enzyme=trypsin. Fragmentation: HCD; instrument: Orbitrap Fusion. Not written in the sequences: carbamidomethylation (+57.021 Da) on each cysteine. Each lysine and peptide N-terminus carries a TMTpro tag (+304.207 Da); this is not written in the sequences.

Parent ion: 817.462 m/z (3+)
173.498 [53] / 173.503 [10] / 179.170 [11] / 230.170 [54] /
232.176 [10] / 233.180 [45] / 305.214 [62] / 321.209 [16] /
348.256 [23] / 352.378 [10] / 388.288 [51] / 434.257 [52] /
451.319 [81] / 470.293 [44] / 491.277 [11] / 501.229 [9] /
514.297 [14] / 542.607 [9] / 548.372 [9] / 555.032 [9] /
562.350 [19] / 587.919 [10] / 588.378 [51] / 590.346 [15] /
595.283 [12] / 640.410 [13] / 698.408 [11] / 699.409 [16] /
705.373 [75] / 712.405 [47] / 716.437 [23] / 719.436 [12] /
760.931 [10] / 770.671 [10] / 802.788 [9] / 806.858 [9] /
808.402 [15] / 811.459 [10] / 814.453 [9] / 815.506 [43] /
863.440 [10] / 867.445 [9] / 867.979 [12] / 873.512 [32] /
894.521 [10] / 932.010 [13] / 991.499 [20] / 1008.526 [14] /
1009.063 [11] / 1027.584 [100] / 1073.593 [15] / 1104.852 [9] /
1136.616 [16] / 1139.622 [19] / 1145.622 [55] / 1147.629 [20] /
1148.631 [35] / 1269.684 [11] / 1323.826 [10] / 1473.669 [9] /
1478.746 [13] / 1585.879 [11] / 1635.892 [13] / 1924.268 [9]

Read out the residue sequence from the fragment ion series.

The precursor at m/z 817.462, charge 3+, has a neutral mass of 2449.364 Da.

y series (read from the C-terminus; start 19.018, water plus a proton):
y1 451.319: +432.301 = K(+304.21)
y2 588.378: +137.059 = H
y3 716.437: +128.059 = Q
y4 815.506: +99.069 = V
y6 1027.584: +212.078 = perhaps D + P (order unknown)
From the final y ion to the whole peptide (MH+): 1422.79 = an unresolved gap

We read the b series from the N-terminus, starting from a proton (1.007):
b1 434.257: +433.250 = E with the terminal +304.21
b2 491.277: +57.020 = G
b3 590.346: +99.069 = V
b4 705.373: +115.027 = D
b6 863.440: +158.067 = perhaps A + S, or G + T (order unknown)
b7 991.499: +128.059 = Q
b 1635.892: +644.393 = an unresolved gap

Between the cleavages of b 991.499 and y 1027.584, by the precursor mass: 432.30 = K(+304.21)

Reading, N- to C-terminus: EGVD{158.067}QK{212.078}VQHK (unresolved stretches are given as masses).

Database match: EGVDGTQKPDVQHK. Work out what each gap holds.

Gap 158.067 -> GT (158.069)
Gap 212.078 -> PD (212.080)
Calculated mass 2449.375 Da; observed 2449.364 Da.

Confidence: 99%
Fragment matches:
451.319	y1
588.378	y2
716.437	y3
815.506	y4
1027.584	y6
514.297	y6²⁺
873.512	y10²⁺
1009.063	y13²⁺
434.257	b1
491.277	b2
590.346	b3
705.373	b4
863.440	b6
991.499	b7
712.405	b8²⁺
760.931	b9²⁺
1635.892	b10
867.979	b11²⁺
932.010	b12²⁺
699.409	y3-NH3
562.350	a3
811.459	precursor-H2O³⁺
719.436	int. GTQK
305.214	whole tag